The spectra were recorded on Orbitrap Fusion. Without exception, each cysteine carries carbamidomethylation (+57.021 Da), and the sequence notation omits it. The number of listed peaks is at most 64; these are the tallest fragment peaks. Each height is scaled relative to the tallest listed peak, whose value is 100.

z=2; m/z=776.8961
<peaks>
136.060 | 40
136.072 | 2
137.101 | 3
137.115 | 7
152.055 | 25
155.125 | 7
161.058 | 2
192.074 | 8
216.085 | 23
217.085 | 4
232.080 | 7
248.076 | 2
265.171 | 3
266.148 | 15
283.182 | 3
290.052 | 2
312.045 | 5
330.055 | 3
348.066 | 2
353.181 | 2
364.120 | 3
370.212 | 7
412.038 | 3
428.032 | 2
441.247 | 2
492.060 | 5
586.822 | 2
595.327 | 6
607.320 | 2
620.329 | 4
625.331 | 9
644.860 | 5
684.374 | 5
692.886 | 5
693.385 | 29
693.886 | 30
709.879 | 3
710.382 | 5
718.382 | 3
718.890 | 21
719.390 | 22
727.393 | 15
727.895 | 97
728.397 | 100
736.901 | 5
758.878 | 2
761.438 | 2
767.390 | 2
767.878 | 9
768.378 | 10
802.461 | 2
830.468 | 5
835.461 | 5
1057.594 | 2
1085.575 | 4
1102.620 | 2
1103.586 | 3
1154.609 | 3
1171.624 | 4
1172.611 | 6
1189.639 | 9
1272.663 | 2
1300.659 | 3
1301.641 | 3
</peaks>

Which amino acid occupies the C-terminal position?
Lysine (K)

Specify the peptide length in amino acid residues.
It contains 14 residues.

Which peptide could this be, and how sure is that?
S(+79.97)PVSTR(+10.01)PLPSASQK(+8.01) (prob. 99%)

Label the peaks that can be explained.
y1-H2O at 137.115 | y1 at 155.125 | y2-H2O at 265.171 | b3-H3PO4 at 266.148 | y2 at 283.182 | b4-H3PO4 at 353.181 | b3 at 364.120 | y3 at 370.212 | y4 at 441.247 | y11^2+ at 595.327 | y6-H2O at 607.320 | b6-H3PO4 at 620.329 | y6 at 625.331 | y12^2+ at 644.860 | y13-H2O^2+ at 684.374 | y13^2+ at 693.385 | y13^2+ isotope at 693.886 | precursor-H3PO4^2+ at 727.895 | precursor-H3PO4^2+ isotope at 728.397 | precursor-H2O^2+ at 767.878 | precursor-NH3^2+ at 768.378 | b8-H3PO4 at 830.468 | y8 at 835.461 | b11-H3PO4 at 1085.575 | y10 at 1102.620 | y11-H2O at 1171.624 | b12-H3PO4 at 1172.611 | y11 at 1189.639 | b13-H3PO4 at 1300.659 | b13-H3PO4 isotope at 1301.641

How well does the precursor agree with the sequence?
From the calculated m/z, 776.8961, an error of 0.0 ppm follows.

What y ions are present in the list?
y1, y2, y3, y4, y6, y8, y10, y11, y12 and y13.

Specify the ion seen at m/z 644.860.
m/z: 644.860 | Ion: y12^2+ | Description: the last 12 residues (VSTRPLPSASQK), charge 2+

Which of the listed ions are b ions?
b3.